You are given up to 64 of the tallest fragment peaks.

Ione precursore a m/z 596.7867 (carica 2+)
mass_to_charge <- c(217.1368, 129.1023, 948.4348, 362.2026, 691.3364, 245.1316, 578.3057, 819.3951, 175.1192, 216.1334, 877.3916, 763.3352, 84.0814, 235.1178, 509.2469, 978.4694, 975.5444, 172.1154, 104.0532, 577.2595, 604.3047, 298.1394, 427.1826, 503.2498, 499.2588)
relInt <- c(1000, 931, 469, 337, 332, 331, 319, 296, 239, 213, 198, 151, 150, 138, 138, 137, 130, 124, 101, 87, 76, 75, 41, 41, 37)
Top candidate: MLEQSTQEAR, almost certain
PTMs: none; Theoretical neutral mass: 1191.5554 Da; Precursor mass error: +2.9 ppm; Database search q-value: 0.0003; Taxon: Pseudomonas putida; Measured neutral mass: 1191.559 Da; Order taken from the database: M1-L2, T6-A9
Explained peaks: 104.05: M immonium; 175.12: y1; 217.14: a2; 245.13: b2; 604.30: y5; 691.34: y6; 819.40: y7; 948.43: y8

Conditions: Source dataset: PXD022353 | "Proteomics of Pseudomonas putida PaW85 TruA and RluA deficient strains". This sample is of Pseudomonas putida KT2440 origin. Sample details: strain: PaW85 (KT2440 isogenic); material: whole cells; genotype: wild type; medium: M9 glucose + casamino acids; time: mid-log phase. The digestion used trypsin. Mass spectrometer: LTQ Orbitrap XL.